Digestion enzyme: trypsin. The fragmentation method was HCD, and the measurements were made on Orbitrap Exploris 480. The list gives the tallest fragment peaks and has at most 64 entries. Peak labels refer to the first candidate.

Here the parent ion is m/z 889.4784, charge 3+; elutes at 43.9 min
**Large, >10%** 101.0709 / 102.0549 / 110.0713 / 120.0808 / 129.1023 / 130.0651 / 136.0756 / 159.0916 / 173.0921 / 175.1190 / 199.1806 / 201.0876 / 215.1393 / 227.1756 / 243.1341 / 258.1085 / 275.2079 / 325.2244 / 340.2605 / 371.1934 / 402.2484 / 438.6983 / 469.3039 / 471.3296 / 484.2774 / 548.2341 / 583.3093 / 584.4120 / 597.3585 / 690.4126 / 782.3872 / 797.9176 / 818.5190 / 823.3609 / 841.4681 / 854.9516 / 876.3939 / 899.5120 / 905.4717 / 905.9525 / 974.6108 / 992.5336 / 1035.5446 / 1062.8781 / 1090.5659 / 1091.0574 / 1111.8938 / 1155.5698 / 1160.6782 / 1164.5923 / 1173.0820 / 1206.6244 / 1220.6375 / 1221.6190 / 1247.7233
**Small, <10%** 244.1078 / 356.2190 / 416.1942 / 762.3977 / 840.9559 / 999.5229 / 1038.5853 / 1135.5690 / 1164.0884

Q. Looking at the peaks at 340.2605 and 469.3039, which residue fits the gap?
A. Taking the difference yields 129.0434, in agreement with glutamate (E), residue mass 129.0426.

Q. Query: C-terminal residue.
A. Lysine [K].

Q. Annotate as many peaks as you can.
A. y2 at 275.2079 | y4 at 471.3296 | y5 at 584.4120 | y7 at 818.5190 | y9 at 974.6108 | y10 at 1160.6782 | y11 at 1247.7233 | y15^2 at 854.9516 | y16^2 at 905.4717 | y18^2 at 1035.5446 | y20^2 at 1164.0884 | y21^2 at 1220.6375 | b2 at 227.1756 | b3 at 340.2605 | b4 at 469.3039 | b5 at 597.3585 | y1-18 at 129.1023 | y19-18^2 at 1090.5659 | y19-17^2 at 1091.0574 | y20-17^2 at 1155.5698 | a2 at 199.1806 | internal-IE-28 at 215.1393 | internal-IE at 243.1341 | internal-WG at 244.1078 | internal-EQ at 258.1085 | internal-PVK at 325.2244 | internal-LIE at 356.2190 | internal-IEQ at 371.1934 | internal-LIEQ at 484.2774 | internal-PYTGE at 548.2341 | imm(Q) at 101.0709 | imm(E) at 102.0549 | imm(F) at 120.0808 | imm(Y) at 136.0756 | imm(W) at 159.0916 | y20^2 isotope at 1164.5923

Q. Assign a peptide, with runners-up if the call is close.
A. ILIEQPYTGEFQSWGVSFIPVKK
Certainty: very strong

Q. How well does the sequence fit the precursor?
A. Calculation gives m/z 889.4791, hence an error of -0.8 ppm.